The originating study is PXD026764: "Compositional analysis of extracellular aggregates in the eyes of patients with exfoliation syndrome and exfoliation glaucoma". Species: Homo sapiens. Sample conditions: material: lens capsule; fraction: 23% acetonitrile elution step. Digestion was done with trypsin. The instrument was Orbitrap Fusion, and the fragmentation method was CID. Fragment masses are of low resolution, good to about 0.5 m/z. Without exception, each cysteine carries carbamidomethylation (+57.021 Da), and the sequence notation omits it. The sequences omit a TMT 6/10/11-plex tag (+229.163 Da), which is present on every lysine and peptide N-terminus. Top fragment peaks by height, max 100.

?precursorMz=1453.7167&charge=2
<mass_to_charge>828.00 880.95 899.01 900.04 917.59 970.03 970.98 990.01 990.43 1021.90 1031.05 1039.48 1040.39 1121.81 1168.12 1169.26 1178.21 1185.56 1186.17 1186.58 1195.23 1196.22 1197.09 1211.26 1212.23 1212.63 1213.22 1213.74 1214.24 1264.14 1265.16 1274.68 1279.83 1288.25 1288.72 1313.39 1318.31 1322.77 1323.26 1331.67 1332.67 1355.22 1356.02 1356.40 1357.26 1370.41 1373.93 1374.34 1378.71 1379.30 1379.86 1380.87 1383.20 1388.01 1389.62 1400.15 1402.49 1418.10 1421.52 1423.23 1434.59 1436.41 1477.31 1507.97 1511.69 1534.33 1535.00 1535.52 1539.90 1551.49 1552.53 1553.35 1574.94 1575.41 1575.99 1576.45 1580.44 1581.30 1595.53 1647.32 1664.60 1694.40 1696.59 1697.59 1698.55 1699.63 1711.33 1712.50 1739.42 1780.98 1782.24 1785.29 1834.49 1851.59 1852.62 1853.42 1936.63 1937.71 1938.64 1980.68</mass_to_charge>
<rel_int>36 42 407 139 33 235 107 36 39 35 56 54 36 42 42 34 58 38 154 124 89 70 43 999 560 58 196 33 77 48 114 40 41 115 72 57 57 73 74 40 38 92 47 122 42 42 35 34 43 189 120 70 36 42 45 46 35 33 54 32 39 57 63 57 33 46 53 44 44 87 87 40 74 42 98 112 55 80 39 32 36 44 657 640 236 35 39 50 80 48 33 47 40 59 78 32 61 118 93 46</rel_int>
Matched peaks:
828.00,y7
1551.49,y14
1936.63,y17
899.01,b6
970.03,b7
1195.23,b9
1355.22,b10
1580.44,b12
1851.59,b15
1436.41,y13-18
1178.21,b9-17
1834.49,b15-17
900.04,b6+i
970.98,b7+i
1196.22,b9+i
1356.02,b10+i
1552.53,y14+i
1852.62,b15+i
Best hit: HSQTTDAPQCPQGTLQVYEGFSLL (prob. 0.99)
PTMs: only the fixed ones
Calculated mass: 2905.4119 Da
Error: +2.4 ppm
From protein: Collagen alpha-5(IV) chain (COL4A5, P29400)
Position in protein: 1467-1490
Taxon: Homo sapiens
Neutral mass: 2905.419 Da
Termini: one end was not made by the enzyme
Order not shown by the fragments: H1-D6, P8-Q9, P11-Q12, G13-L15, Q16-V17, Y18-L24